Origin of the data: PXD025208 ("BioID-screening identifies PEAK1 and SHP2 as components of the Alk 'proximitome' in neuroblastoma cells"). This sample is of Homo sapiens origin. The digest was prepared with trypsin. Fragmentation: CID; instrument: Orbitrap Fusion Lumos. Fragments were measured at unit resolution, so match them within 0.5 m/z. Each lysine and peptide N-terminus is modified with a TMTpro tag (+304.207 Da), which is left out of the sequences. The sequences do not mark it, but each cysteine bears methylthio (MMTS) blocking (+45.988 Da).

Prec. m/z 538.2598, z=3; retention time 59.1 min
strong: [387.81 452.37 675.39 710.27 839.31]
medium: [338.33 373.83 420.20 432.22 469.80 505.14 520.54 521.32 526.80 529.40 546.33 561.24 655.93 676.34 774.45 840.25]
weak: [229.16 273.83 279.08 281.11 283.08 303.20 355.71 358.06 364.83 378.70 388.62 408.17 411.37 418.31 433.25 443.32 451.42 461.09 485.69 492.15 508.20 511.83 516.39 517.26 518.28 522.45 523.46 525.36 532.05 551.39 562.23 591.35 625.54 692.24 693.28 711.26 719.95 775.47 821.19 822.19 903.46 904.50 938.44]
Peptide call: LQEVECEEQR
Confidence: almost certain
Mods: only the fixed ones; Formula: C59[13C]7H110N16[15N]2O24S2; Precursor mass error: +1.1 ppm; Explained intensity: 74%; Cleavages seen: 9 of 9; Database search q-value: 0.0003; Source protein: Sorting nexin-1 (SNX1, Q13596); Position in protein: 313-322; Organism: Homo sapiens
Assignments: 281.11 y4 2+, 303.20 y2, 338.33 b3 2+, 355.71 y5 2+, 387.81 b4 2+, 418.31 b1, 420.20 y6 2+, 432.22 y3, 433.25 y3 M+1, 443.32 b5-H2O 2+, 452.37 b5 2+, 469.80 y7 2+, 526.80 b6 2+, 529.40 b2-NH3, 546.33 b2, 561.24 y4, 562.23 y4 M+1, 591.35 b7 2+, 655.93 b8 2+, 675.39 b3, 676.34 b3 M+1, 692.24 y5-H2O, 710.27 y5, 711.26 y5 M+1, 719.95 b9 2+, 774.45 b4, 775.47 b4 M+1, 839.31 y6, 840.25 y6 M+1, 903.46 b5, 904.50 b5 M+1, 938.44 y7